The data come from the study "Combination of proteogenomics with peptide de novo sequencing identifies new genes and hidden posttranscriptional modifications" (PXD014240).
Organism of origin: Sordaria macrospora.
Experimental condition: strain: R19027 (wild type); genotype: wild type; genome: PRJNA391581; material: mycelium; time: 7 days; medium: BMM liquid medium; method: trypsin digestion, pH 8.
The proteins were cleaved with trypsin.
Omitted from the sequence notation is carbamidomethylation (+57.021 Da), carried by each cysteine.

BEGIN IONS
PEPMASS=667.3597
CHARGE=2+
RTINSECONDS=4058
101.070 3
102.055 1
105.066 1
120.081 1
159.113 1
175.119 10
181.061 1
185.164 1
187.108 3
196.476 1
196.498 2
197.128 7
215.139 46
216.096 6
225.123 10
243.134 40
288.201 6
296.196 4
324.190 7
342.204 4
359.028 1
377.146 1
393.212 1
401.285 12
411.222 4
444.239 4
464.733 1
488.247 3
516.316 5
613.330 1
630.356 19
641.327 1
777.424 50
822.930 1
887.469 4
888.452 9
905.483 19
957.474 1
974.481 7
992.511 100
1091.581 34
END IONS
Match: ELVSQFNDLLR
Confidence: 0.99
Other candidates: none close
Elemental formula: C59H96N16O19 | Precursor mass error: +0.8 ppm | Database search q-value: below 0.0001 | Organism: Sordaria macrospora | Measured neutral mass: 1332.705 Da | Order taken from the database: E1-L2
Matched peaks: y1 at 175.119 | y2 at 288.201 | y3 at 401.285 | y4 at 516.316 | y5 at 630.356 | y6 at 777.424 | y7 at 905.483 | y8 at 992.511 | y9 at 1091.581 | b2 at 243.134 | b3 at 342.204 | y5-NH3 at 613.330 | y7-H2O at 887.469 | y7-NH3 at 888.452 | y7-H2O^2+ at 444.239 | y8-NH3^2+ at 488.247 | b2-H2O at 225.123 | b3-H2O at 324.190 | b4-H2O at 411.222 | a1 at 102.055 | a2 at 215.139 | internal VS-CO at 159.113 | internal VS at 187.108 | internal SQ at 216.096 | internal FND at 377.146 | Imm-Q at 101.070 | Imm-F at 120.081